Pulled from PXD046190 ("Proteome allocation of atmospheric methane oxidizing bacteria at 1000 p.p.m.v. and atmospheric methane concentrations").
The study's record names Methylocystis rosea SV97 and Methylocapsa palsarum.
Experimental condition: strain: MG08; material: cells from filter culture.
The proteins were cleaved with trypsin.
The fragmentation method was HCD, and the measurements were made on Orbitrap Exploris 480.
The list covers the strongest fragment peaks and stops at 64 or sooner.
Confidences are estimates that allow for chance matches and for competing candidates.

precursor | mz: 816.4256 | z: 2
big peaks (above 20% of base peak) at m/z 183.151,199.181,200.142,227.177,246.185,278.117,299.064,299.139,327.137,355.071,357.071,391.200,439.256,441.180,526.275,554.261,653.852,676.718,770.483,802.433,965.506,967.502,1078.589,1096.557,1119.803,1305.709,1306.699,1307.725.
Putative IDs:
* YYNIIYNLVDDVK (prob. 99%)
Chemical formula: C77H114N16O23
Calculated mass: 1630.8243 Da
Mass error: +7.6 ppm
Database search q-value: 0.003
Ions assigned: y2 at 246.185, y7 at 802.433, y8 at 965.506, y9 at 1078.589, y11 at 1305.709, b2 at 327.137, b3 at 441.180, b4 at 554.261, a2 at 299.139, internal-II-28 at 199.181, internal-II at 227.177, internal-YN at 278.117, internal-YNI at 391.200